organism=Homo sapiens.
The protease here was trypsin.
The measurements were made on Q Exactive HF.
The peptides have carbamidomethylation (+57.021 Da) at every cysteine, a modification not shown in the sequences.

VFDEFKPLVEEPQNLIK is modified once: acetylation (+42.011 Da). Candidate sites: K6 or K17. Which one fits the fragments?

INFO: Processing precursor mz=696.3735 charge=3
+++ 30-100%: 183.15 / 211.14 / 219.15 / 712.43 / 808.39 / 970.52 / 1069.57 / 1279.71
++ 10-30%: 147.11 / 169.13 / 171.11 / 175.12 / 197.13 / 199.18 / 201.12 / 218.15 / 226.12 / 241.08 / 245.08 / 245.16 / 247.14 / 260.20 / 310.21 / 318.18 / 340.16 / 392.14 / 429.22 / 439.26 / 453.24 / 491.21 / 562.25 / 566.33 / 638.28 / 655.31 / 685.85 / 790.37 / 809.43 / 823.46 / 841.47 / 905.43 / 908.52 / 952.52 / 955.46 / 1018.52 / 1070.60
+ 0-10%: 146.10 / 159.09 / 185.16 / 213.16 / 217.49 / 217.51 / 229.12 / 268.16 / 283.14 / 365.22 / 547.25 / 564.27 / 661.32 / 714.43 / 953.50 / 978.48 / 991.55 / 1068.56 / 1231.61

Looking at y6 at 712.43, y8 at 970.52 and y11 at 1279.71, the match is with K6, not with K17. The modification is on K6: VFDEFK[Acetyl]PLVEEPQNLIK.

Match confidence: 0.90
Interpreted peaks: 712.43 -> y6; 970.52 -> y8; 183.15 -> int. PL-CO; 219.15 -> a2; 1279.71 -> y11; 1069.57 -> y9; 211.14 -> int. PL; 808.39 -> b6; 147.11 -> y1; 453.24 -> int. PQNL; 841.47 -> y7; 318.18 -> int. FK[Acetyl]; 638.28 -> b5; 1018.52 -> b8; 247.14 -> b2; 392.14 -> int. FDE; 905.43 -> b7; 823.46 -> y7-H2O; 310.21 -> int. PLV; 260.20 -> y2; 790.37 -> b6-H2O; 491.21 -> b4; 226.12 -> int. PQ; 562.25 -> int. DEFK[Acetyl]; 201.12 -> int. VE-CO; 952.52 -> y8-H2O; 245.08 -> int. DE; 566.33 -> int. PQNLI; 439.26 -> int. PLVE; 340.16 -> int. PQN; 185.16 -> int. LV-CO; 229.12 -> int. VE; 213.16 -> int. LV; 953.50 -> y8-NH3; 268.16 -> int. K[Acetyl]P